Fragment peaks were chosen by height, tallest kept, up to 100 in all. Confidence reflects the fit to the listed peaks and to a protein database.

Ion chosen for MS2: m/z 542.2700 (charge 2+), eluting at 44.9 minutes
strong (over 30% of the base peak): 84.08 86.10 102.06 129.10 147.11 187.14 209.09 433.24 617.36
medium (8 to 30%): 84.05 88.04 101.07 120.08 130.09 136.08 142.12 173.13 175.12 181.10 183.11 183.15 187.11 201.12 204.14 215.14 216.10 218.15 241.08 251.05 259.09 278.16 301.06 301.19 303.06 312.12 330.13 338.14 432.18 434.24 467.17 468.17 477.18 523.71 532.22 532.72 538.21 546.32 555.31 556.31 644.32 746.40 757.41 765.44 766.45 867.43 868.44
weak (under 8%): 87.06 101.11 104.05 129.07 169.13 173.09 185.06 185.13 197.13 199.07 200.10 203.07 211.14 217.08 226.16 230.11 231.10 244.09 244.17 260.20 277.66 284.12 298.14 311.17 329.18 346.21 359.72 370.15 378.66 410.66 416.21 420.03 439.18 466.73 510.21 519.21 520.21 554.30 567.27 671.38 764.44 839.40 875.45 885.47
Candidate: (pyro)-QPEEALSQAK [99%]
Theoretical neutral mass: 1082.5244 Da | Matched intensity: 50% | Protein match: Histone-lysine N-methyltransferase NSD3 (NSD3, Q9BZ95) | Organism: Homo sapiens | Neutral mass: 1082.525 Da | Order taken from the database: Q1-P2
Assigned peaks:
- y1, 147.11
- y2, 218.15
- y3, 346.21
- y4, 433.24
- y5, 546.32
- y6, 617.36
- y7, 746.40
- y8, 875.45
- b2, 209.09
- b3, 338.14
- b4, 467.17
- b5, 538.21
- y1-H2O, 129.10
- y1-NH3, 130.09
- y2-NH3, 201.12
- y3-NH3, 329.18
- y4-NH3, 416.21
- b5-H2O, 520.21
- a1, 84.05
- a2, 181.10
- a4, 439.18
- internal EEA-H2O, 312.12
- internal EEA, 330.13
- imm. K-NH3, 84.08
- imm. L/I, 86.10
- imm. Q, 101.07
- imm. K, 101.11
- imm. E, 102.06

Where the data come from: Species: Homo sapiens. Conditions of this sample: material: erythroid cells differentiated from umbilical cord blood; fraction: SCX fraction 1; method: label-free, Q Exactive. Digestion was done with trypsin. Fragmentation = HCD.